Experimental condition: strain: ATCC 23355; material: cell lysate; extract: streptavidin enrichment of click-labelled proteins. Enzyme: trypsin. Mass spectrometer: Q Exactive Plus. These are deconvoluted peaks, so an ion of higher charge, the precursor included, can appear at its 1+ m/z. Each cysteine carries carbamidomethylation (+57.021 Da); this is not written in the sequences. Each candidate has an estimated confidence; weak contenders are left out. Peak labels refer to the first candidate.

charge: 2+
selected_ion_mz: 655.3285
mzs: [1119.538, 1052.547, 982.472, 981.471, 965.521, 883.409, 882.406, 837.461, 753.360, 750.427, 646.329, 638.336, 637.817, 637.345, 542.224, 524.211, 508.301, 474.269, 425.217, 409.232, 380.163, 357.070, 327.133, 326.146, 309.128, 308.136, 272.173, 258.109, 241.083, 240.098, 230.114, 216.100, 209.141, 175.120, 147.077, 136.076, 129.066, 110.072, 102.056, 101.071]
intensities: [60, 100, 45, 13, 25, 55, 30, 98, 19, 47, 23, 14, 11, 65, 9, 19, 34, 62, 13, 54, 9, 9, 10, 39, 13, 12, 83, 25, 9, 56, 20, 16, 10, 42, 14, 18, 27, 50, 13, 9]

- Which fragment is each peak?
  imm. Q	101.07
a_1	102.06
imm. H	110.07
y_1	175.12
internal QS	216.10
a_2	230.11
b_2-H2O	240.10
b_2-NH3	241.08
b_2	258.11
y_2	272.17
b_3-H2O	327.13
y_3	409.23
y_4	508.30
b_5-H2O	542.22
y_5	637.35
p-H2O++	646.33
y_6	750.43
y_7	837.46
y_8	965.52
y_9	1052.55

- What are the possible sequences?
  EQSQSIEVHPR
Confidence in the match: almost certain